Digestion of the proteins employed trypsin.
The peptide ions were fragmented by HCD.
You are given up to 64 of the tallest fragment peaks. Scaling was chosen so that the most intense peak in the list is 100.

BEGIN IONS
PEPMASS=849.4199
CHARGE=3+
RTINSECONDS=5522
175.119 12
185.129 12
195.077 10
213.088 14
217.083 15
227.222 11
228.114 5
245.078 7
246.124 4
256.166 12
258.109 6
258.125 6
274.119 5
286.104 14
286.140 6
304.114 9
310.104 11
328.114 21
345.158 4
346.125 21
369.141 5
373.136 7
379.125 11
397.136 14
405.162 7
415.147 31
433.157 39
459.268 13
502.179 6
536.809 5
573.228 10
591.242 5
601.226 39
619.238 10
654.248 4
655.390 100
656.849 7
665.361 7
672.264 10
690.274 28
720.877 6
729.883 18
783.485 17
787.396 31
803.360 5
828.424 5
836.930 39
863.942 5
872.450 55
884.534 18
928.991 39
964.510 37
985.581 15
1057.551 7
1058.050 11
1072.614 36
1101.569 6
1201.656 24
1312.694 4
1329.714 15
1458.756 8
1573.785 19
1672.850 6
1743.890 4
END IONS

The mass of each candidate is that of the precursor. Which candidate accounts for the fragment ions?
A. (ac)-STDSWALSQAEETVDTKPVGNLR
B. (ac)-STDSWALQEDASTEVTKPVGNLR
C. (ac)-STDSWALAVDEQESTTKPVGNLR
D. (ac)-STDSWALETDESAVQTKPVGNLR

(ac)-STDSWALAVDEQESTTKPVGNLR, listed as C. The b and y ions that match come to 15 for A, 15 for B, 27 for C and 15 for D.

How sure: 99%
Explained peaks:
175.119: y1
185.129: internal AL
213.088: b2-H2O
217.083: internal TD
245.078: internal DE
246.124: internal SW-CO
256.166: internal ALA
258.109: internal EQ
258.125: internal WA
274.119: internal SW
286.104: internal TDS-H2O
286.140: internal AVD
304.114: internal TDS
328.114: b3-H2O
345.158: internal SWA
346.125: b3
373.136: internal DEQ
405.162: a4
415.147: b4-H2O
433.157: b4
459.268: y4
502.179: internal DEQE
536.809: y10^2
591.242: a5
601.226: b5-H2O
619.238: b5
655.390: y6
656.849: y12-NH3^2
665.361: y12^2
672.264: b6-H2O
690.274: b6
720.877: y13-H2O^2
729.883: y13^2
783.485: y7
787.396: y14^2
803.360: b7
828.424: y15-NH3^2
836.930: y15^2
863.942: y16-NH3^2
872.450: y16^2
884.534: y8
928.991: y17^2
964.510: y18^2
985.581: y9
1057.551: y19^2
1058.050: y19^2 M+1
1072.614: y10
1201.656: y11
1312.694: y12-NH3
1329.714: y12
1458.756: y13
1573.785: y14
1672.850: y15
1743.890: y16